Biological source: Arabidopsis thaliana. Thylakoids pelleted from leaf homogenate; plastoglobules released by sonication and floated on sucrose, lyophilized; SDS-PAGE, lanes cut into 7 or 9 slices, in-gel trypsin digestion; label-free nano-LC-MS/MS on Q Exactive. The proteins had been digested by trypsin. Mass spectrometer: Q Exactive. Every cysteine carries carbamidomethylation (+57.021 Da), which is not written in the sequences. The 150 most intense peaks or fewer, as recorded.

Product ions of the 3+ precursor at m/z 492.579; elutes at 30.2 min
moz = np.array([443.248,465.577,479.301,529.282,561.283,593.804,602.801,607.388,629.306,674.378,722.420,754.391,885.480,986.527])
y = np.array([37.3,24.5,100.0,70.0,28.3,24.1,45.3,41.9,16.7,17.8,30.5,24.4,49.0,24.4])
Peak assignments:
mz,ion
479.30,y4
607.39,y5
722.42,y6
885.48,y7
443.25,y7^2
986.53,y8
529.28,y9^2
602.80,y10^2
593.80,y10-18^2
629.31,y11-18^2
Candidate sequences:
1. EAAM(ox)ATYDKPIHI [0.99]
Modified residues: oxidation on M4 | Calculated mass: 1474.7126 Da | Explained intensity: 82% | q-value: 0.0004 | Neutral mass: 1474.715 Da | Residues the ladder does not order: E1-A3, P10-I13